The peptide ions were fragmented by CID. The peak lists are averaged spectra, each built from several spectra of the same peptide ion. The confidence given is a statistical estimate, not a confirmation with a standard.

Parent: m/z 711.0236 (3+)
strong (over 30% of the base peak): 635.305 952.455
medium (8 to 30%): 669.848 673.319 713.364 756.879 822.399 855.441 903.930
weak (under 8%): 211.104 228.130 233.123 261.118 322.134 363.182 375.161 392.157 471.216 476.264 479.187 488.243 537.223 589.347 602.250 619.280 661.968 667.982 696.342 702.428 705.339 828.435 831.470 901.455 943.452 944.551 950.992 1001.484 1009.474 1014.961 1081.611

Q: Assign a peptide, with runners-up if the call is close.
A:
#1 INPYMSSPC(+57.02)HIELILSEK (99%)

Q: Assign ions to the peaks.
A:
363.182 y3
476.264 y4
589.347 y5
702.428 y6
831.470 y7
944.551 y8
1081.611 y9
669.848 y11^2
713.364 y12^2
756.879 y13^2
822.399 y14^2
903.930 y15^2
952.455 y16^2
635.305 y16^3
1009.474 y17^2
673.319 y17^3
228.130 b2
488.243 b4
619.280 b5
943.452 y16-H2O^2
211.104 b2-NH3
471.216 b4-NH3
602.250 b5-NH3
705.339 p-NH3^3
233.123 int PY-CO
261.118 int PY
375.161 int NPY
392.157 int PYM
479.187 int PYMS